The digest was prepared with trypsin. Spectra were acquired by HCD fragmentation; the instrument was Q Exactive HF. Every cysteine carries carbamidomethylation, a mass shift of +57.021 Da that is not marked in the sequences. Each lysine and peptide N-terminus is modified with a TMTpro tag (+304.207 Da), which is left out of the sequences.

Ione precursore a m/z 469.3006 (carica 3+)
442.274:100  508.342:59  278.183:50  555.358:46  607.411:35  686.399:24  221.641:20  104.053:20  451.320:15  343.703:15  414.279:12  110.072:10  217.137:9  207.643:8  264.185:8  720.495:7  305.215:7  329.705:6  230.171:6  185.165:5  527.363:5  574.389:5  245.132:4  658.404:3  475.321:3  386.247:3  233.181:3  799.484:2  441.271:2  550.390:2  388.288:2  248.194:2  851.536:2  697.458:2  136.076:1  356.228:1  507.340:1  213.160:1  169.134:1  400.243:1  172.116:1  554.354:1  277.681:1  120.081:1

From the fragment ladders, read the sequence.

The precursor sits at m/z 469.3006 with charge 3+, so the neutral mass is 1404.880 Da.

In the y series, reading runs from the C-terminus and begins at water plus a proton (19.018):
y1 451.320: +432.302 = K(+304.21)
y2 508.342: +57.022 = G
y3 607.411: +99.069 = V
y4 720.495: +113.084 = L/I
y5 851.536: +131.041 = M
MH+ - last y ion: 554.35 = possibly H + L/I, after taking off the terminal +304.21 (order not shown)

Reading the b ions from the N-terminus, with a proton (1.007) as the start:
b1 442.274: +441.267 = H with the terminal +304.21
b2 555.358: +113.084 = L/I
b3 686.399: +131.041 = M
b4 799.484: +113.085 = L/I
Last b ion to whole peptide (MH+, less water): 588.39 = possibly K(+304.21) + R (order not shown)

Answer: the peptide is HLMIVGK, with calculated mass 1404.877 Da. The steps do not tell L from I, so the letters chosen there are not shown by the ladders.

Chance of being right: 0.99
Fragment annotation: immonium M (104.053); immonium H (110.072); IV-CO internal (185.165); IV internal (213.160); LM-CO internal (217.137); b1 2+ (221.641); LM internal (245.132); b2 2+ (278.183); tag ion (305.215); b3 2+ (343.703); b4 2+ (400.243); a1 (414.279); b1 (442.274); y1 (451.320); y2 (508.342); a2 (527.363); b2 (555.358); y3 (607.411); a3 (658.404); b3 (686.399); y4 (720.495); b4 (799.484); y5 (851.536)